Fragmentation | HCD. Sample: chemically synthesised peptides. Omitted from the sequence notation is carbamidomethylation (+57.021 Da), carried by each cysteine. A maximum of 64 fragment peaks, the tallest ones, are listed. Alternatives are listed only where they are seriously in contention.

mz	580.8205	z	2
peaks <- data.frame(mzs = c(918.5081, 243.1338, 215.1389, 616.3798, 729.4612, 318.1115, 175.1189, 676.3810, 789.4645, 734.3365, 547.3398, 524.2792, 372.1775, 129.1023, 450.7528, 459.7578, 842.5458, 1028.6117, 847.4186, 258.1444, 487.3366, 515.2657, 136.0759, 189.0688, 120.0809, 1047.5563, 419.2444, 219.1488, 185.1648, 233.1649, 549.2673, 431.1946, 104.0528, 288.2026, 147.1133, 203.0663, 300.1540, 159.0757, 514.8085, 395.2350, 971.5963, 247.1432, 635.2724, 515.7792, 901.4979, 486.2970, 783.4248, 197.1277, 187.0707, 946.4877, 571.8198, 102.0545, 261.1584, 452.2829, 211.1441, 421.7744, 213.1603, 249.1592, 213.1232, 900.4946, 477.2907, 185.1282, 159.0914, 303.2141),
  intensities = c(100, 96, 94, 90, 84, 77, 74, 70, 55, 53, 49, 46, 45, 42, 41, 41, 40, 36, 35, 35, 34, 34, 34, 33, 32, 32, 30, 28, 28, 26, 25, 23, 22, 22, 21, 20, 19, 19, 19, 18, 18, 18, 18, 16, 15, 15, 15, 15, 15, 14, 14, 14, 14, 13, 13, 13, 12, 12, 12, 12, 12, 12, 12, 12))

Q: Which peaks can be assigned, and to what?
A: 102.05 -> E immonium, 104.05 -> M immonium, 175.12 -> y1, 215.14 -> a2, 243.13 -> b2, 258.14 -> int EK, 288.20 -> y2, 372.18 -> b3, 395.24 -> y6^2, 419.24 -> y3, 450.75 -> y7-H2O^2, 459.76 -> y7^2, 524.28 -> y8^2, 547.34 -> y4, 571.82 -> parent-H2O^2, 676.38 -> y5, 789.46 -> y6, 900.49 -> y7-H2O, 918.51 -> y7, 1047.56 -> y8

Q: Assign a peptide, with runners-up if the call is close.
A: LEELEKMLR 99%

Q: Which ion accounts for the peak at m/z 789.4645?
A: m/z 789.4645 is labelled y6, which refers to the last 6 residues (LEKMLR), charge 1+.

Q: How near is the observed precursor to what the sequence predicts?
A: The theoretical m/z is 580.8208, which gives an error of -0.6 ppm.

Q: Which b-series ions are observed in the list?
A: b2 and b3.